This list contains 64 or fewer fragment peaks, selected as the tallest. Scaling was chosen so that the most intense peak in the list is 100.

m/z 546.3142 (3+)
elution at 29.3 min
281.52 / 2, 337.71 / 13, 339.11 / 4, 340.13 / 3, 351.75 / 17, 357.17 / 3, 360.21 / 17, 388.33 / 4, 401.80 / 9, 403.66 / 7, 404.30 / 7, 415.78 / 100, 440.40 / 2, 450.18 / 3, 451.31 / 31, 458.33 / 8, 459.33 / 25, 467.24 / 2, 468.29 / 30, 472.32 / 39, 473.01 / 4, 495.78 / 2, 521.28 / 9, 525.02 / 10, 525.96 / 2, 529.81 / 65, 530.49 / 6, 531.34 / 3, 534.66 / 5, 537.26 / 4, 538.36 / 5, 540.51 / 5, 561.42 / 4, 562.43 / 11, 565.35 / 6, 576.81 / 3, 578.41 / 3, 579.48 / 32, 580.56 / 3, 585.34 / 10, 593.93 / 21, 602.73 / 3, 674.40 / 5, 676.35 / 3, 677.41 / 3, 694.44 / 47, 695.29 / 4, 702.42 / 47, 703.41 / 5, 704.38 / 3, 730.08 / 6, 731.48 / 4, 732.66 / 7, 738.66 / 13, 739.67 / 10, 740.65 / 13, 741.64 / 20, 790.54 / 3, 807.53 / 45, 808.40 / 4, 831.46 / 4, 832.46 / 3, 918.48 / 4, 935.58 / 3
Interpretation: [+304.2071]-YPHQLDQK[+304.2071]
Chance of being right: 99%
Modified residues: a TMTpro tag on the N-terminus and a TMTpro tag on K8
Formula: C62[13C]14H119N15[15N]4O20
Calculated mass: 1635.9230 Da
Intensity explained: 70%
Bonds covered: 6 of 7
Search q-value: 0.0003
Peak identities: 451.31: y1 +K[+304.2071], 579.48: y2 +Q, 694.44: y3 +D, 807.53: y4 +L, 404.30: y4^2, 935.58: y5 +Q, 565.35: b2 +[+304.2071]-YP, 702.42: b3 +H, 351.75: b3^2, 415.78: b4^2 +Q, 472.32: b5^2 +L, 529.81: b6^2 +D, 593.93: b7^2 +Q, 561.42: y2-18, 562.43: y2-17, 677.41: y3-17, 459.33: y5-18^2, 440.40: a1, 674.40: a3, 468.29: b1 or y5^2, 580.56: y2 iso1, 695.29: y3 iso1, 703.41: b3 iso1, 808.40: y4 iso1

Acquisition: Sample source (organism): Homo sapiens. Recorded for this sample: strain: HEK293T; material: cell lysate, soluble fraction after heating; treatment: thermal gradient 42-62 °C (PISA); fraction: 3. Protease for the digest: trypsin. Measured on Orbitrap Eclipse (CID). Low-resolution MS/MS; allow 0.5 m/z on fragment masses.